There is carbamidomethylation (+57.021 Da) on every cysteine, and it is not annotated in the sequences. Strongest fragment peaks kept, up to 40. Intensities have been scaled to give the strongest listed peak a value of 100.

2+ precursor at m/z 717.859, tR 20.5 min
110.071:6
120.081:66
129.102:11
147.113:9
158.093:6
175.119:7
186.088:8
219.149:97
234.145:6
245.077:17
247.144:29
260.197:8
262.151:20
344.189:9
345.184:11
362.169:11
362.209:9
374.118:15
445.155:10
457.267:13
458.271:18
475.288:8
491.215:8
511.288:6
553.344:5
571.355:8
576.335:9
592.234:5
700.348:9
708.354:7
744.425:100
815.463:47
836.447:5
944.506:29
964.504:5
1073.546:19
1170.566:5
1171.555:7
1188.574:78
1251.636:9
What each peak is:
y1: 147.11
y2: 234.15
y4: 475.29
y5: 576.34
y7: 744.43
y8: 815.46
y9: 944.51
y10: 1073.55
y11: 1188.57
b2: 247.14
b3: 362.17
b4: 491.22
y1-H2O: 129.10
y3-H2O: 344.19
y11-H2O: 1170.57
y11-NH3: 1171.56
a2: 219.15
internal DE: 245.08
internal DEE: 374.12
internal DEEA: 445.16
internal PATIQ: 511.29
immonium F: 120.08
Putative IDs:
  FVDEEAPATIQSK (high)
Modifications: none
Monoisotopic mass: 1433.7038 Da
Intensity explained: 79%
Neutral mass: 1433.703 Da

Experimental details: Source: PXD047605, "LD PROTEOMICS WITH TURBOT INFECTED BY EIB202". The sample material stems from Scophthalmus maximus. Experimental condition: material: liver lipid droplets; time: 48 hours post-injection; treatment: PBS injection (control). Digest: trypsin. Peptides were fragmented with HCD and the spectra were recorded on Q Exactive HF.